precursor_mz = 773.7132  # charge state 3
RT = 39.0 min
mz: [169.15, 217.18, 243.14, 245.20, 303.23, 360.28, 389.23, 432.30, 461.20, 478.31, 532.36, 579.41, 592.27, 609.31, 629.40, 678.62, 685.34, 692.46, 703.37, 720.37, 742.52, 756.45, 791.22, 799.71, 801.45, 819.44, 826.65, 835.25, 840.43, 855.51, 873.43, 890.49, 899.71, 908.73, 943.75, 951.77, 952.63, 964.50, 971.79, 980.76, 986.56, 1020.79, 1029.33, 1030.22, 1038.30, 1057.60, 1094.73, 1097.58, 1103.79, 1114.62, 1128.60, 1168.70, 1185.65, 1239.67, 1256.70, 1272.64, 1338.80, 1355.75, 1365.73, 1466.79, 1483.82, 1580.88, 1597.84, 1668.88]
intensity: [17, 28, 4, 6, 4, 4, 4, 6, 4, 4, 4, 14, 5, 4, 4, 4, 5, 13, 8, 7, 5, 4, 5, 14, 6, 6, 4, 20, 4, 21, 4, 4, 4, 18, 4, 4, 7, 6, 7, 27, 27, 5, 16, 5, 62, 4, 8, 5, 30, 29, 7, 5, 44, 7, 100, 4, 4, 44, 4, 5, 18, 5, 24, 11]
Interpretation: IMDGSFANQVAAQMYLFERK
Estimated confidence: near certain, 99%
Molecular formula: C103H159N27O30S2; Monoisotopic mass: 2318.1188 Da; Matched intensity: 82%; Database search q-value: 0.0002; Neutral mass: 2318.118 Da
Identified fragments:
217.18: a2
245.20: b2
303.23: y2
360.28: b3
389.23: a4
432.30: y3
532.36: b10^2
579.41: y4
678.62: y11^2
692.46: y5
742.52: y12^2
799.71: y13^2
819.44: b8-NH3
835.25: y14^2
855.51: y6
908.73: y15^2
964.50: b9
980.76: y17^2
986.56: y7
1029.33: y18-H2O^2
1038.30: y18^2
1094.73: y19-H2O^2
1097.58: y8-NH3
1103.79: y19^2
1114.62: y8
1168.70: y9-NH3
1185.65: y9
1239.67: y10-NH3
1256.70: y10
1338.80: y11-NH3
1355.75: y11
1466.79: y12-NH3
1483.82: y12
1580.88: y13-NH3
1597.84: y13
1668.88: y14

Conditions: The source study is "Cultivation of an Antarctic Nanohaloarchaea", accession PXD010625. The sample: run type: fraction series; organism: Candidatus Nanohaloarchaeum antarcticus with Halorubrum lacusprofundi (enrichment co-culture); material: cells (whole cell protein extract); extract: SDS-PAGE gel slice, in-gel trypsin digest; fraction: gel slice below 52 kDa. The sample was digested using trypsin. The mass spectrometer used for acquisition was Orbitrap Fusion Lumos. Fragment masses are of low resolution, good to about 0.5 m/z.